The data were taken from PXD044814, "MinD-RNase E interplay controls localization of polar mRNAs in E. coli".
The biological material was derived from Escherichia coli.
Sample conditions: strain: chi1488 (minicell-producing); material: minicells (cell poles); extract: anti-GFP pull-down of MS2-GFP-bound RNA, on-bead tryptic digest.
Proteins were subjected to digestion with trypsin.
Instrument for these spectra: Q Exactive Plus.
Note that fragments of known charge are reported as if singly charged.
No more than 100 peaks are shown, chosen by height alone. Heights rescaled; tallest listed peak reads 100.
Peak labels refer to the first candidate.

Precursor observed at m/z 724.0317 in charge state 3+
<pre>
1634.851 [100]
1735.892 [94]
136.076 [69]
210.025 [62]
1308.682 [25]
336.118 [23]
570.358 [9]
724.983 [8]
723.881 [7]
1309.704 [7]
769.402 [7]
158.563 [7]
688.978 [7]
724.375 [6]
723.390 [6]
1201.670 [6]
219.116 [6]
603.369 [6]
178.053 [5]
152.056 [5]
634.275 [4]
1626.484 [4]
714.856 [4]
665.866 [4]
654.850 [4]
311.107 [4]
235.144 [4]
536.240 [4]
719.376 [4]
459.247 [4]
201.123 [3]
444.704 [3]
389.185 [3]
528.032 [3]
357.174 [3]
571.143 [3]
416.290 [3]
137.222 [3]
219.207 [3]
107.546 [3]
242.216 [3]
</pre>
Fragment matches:
y11 1308.682
y11 2+ 654.850
y13 2+ 769.402
y14 1634.851
y15 1735.892
b3 336.118
b5 536.240
internal-VT 201.123
Y immonium 136.076
Proposed sequence: GDYVTPTQPFSELSFRPTK, 0.90
PTMs: none; Chemical formula: C99H148N24O31; Calculated monoisotopic mass: 2169.0742 Da; Intensity explained: 61%; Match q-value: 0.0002; Organism: Escherichia coli; Neutral mass: 2169.073 Da